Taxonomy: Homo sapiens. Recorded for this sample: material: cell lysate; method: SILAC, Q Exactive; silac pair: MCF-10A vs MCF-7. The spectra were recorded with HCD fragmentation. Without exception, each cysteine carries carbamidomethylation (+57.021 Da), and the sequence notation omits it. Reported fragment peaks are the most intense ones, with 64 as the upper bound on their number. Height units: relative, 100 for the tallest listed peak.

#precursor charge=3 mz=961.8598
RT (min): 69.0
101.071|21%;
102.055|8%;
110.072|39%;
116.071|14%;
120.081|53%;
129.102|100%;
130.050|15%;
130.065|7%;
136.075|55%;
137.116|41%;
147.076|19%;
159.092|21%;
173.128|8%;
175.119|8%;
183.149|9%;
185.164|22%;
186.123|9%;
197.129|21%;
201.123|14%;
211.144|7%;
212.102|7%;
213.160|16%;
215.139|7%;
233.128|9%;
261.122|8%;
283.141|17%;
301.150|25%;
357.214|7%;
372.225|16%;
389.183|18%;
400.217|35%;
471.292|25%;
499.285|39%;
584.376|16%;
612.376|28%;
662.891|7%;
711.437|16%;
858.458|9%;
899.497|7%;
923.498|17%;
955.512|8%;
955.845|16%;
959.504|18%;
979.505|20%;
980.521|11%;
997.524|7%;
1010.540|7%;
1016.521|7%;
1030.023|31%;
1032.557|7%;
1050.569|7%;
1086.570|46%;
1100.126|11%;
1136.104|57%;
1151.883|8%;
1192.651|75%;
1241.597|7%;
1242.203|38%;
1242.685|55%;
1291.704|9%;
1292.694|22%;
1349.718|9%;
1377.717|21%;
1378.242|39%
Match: KGDVVIVLTGWRPGSGFTNTMRVVPVP picked at isotope +1, probable
Modified residues: none
Molecular formula: C131H212N36O35S
Backbone bonds with an ion: 12 of 26
Protein: Pyruvate kinase PKM (PKM, P14618)
Residues: 505-531
Taxon: Homo sapiens
Precursor neutral mass: 2882.558 Da (M+1 peak)
Order not fixed by the main ion series: G10-R12, P13-P25
Ion assignments: 116.071 -> y1, 215.139 -> y2, 979.505 -> y18²⁺, 1030.023 -> y19²⁺, 1086.570 -> y20²⁺, 1136.104 -> y21²⁺, 1192.651 -> y22²⁺, 1242.203 -> y23²⁺, 1291.704 -> y24²⁺, 1377.717 -> y26²⁺, 186.123 -> b2, 301.150 -> b3, 400.217 -> b4, 499.285 -> b5, 612.376 -> b6, 711.437 -> b7, 662.891 -> b12²⁺, 197.129 -> y2-H2O, 1242.685 -> y11-H2O, 283.141 -> b3-H2O, 372.225 -> a4, 471.292 -> a5, 584.376 -> a6, 955.512 -> parent-H2O³⁺, 955.845 -> parent-NH3³⁺, 185.164 -> int(VI-CO), 213.160 -> int(VI), 120.081 -> Imm-F, 159.092 -> Imm-W